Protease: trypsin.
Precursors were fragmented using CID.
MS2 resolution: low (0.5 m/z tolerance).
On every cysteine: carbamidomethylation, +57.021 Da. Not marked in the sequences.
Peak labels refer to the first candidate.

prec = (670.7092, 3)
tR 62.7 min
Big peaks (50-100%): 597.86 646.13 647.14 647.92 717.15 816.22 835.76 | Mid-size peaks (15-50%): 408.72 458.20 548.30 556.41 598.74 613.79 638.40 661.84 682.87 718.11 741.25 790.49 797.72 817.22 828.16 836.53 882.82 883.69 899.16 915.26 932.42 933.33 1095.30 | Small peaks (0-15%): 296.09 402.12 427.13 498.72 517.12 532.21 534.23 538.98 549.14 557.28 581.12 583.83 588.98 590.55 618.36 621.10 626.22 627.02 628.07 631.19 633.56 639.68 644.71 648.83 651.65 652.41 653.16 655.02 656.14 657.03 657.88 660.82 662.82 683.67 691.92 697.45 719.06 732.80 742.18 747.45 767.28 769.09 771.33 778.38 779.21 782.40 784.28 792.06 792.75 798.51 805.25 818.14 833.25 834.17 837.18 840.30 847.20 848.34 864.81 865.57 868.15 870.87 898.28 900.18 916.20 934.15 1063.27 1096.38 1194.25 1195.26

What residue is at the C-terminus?
That is lysine (K).

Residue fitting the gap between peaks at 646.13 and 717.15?
The gap is 71.02, which matches alanine (A), residue mass 71.04.

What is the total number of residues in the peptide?
Its length is 20 residues.

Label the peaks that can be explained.
402.12 (y4), 517.12 (y5), 646.13 (y6), 717.15 (y7), 816.22 (y8), 408.72 (y8++), 915.26 (y9), 458.20 (y9++), 556.41 (y11++), 613.79 (y12++), 792.75 (y16++), 427.13 (b4), 656.14 (b6), 784.28 (b8), 548.30 (b11++), 597.86 (b12++), 647.14 (b13++), 682.87 (b14++), 747.45 (b15++), 833.25 (b17++), 882.82 (b18++), 932.42 (b19++), 296.09 (b3-H2O), 767.28 (b8-NH3), 498.72 (b10++ or y10-H2O++), 817.22 (y8 13C)

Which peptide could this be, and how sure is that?
ITVITQGADPVVVAEDGVVK
Posterior probability: 0.99

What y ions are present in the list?
y4, y5, y6, y7, y8, y9, y11, y12 and y16.